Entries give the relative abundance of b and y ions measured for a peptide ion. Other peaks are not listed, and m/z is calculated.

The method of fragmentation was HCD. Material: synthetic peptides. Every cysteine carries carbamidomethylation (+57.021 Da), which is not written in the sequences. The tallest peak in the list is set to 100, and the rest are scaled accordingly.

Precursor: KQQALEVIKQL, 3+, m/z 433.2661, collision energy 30
132.102; 13 (y1)
193.113; 3 (b3^2)
228.632; 5 (b4^2)
251.173; 6 (y4^2)
257.161; 8 (b2)
260.160; 24 (y2)
285.174; 1 (b5^2)
300.708; 7 (y5^2)
349.695; 2 (b6^2)
385.219; 19 (b3)
388.255; 49 (y3)
399.229; 2 (b7^2)
456.257; 100 (b4)
501.340; 39 (y4)
569.341; 42 (b5)
583.848; 5 (b10^2)
600.408; 29 (y5)
698.383; 45 (b6)
729.451; 21 (y6)
797.452; 9 (b7)
910.536; 3 (b8)
1038.631; 1 (b9)

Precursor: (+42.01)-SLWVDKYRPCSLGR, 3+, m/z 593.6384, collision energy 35
175.119; 8 (y1)
232.140; 1 (y2)
243.134; 4 (b2)
345.174; 1 (y6^2)
345.224; 1 (y3)
423.224; 4 (y7^2)
429.213; 7 (b3)
432.257; 2 (y4)
504.756; 12 (y8^2)
568.803; 54 (y9^2)
594.314; 24 (b9^2)
626.317; 74 (y10^2)
675.851; 100 (y11^2)
689.340; 13 (y6)
768.891; 67 (y12^2)
825.433; 7 (y13^2)

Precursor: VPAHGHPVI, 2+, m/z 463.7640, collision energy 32
132.102; 7 (y1)
197.128; 85 (b2)
231.170; 12 (y2)
268.166; 5 (b3)
300.156; 18 (b6^2)
328.223; 54 (y3)
330.185; 16 (y6^2)
348.682; 100 (b7^2)
365.703; 14 (y7^2)
398.217; 18 (b8^2)
405.224; 13 (b4)
414.230; 91 (y8^2)
462.246; 6 (b5)
465.282; 6 (y4)
522.303; 16 (y5)
599.305; 91 (b6)
659.362; 30 (y6)
696.358; 14 (b7)
730.399; 40 (y7)
795.426; 3 (b8)
827.452; 28 (y8)

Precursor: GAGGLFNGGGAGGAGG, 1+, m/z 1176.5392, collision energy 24
356.193; 11 (b5)
446.199; 13 (y7)
503.221; 15 (y8)
560.242; 72 (y9)
617.304; 19 (b7)
674.285; 100 (y10)
731.347; 20 (b9)
788.369; 17 (b10)
821.354; 47 (y11)
859.406; 59 (b11)
916.427; 34 (b12)
934.438; 13 (y12)
973.449; 27 (b13)
991.459; 17 (y13)
1044.486; 96 (b14)
1048.481; 62 (y14)
1101.507; 36 (b15)

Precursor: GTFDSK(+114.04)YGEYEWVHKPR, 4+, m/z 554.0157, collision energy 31
159.076; 21 (b2)
175.119; 3 (y1)
269.166; 9 (y4^2)
272.172; 20 (y2)
318.701; 4 (y5^2)
372.198; 2 (y8^3)
400.267; 16 (y3)
411.740; 14 (y6^2)
421.172; 2 (b4)
476.262; 10 (y7^2)
488.574; 2 (y11^3)
508.204; 2 (b5)
537.326; 29 (y4)
557.793; 37 (y8^2)
569.286; 6 (y12^3)
598.297; 17 (y13^3)
622.315; 17 (y9^2)
636.394; 14 (y5)
636.639; 11 (y14^3)
650.825; 100 (y10^2)
680.315; 5 (b16^3)
685.662; 26 (y15^3)
732.357; 73 (y11^2)
750.342; 4 (b6)
822.473; 12 (y6)
853.426; 6 (y12^2)
896.942; 10 (y13^2)
951.516; 5 (y7)
954.455; 5 (y14^2)
971.442; 1 (b15^2)
1114.579; 3 (y8)
1300.643; 1 (y10)